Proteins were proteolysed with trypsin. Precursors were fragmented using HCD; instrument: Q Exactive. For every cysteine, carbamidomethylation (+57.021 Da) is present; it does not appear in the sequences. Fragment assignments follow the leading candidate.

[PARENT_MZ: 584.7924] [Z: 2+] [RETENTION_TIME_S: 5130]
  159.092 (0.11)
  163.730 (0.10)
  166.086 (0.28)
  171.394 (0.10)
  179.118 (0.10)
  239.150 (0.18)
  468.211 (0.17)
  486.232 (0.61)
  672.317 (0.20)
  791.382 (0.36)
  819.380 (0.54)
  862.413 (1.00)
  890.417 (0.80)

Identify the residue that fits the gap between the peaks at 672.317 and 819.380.
Observed difference: 147.063. Matching residue: phenylalanine (F). Residue mass: 147.068.

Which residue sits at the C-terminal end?
Phenylalanine, symbol F.

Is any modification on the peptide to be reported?
No modifications to list.

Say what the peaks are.
- 166.086: y1
- 486.232: b4
- 672.317: b5
- 819.380: b6
- 890.417: b7
- 239.150: b2-17
- 791.382: a6
- 159.092: imm W

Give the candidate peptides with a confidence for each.
VRDDWFAIF (99%)

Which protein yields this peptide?
Transcriptional repressor rco-1 (MMYC01_210377, A0A175VNY6), residues 273 to 281.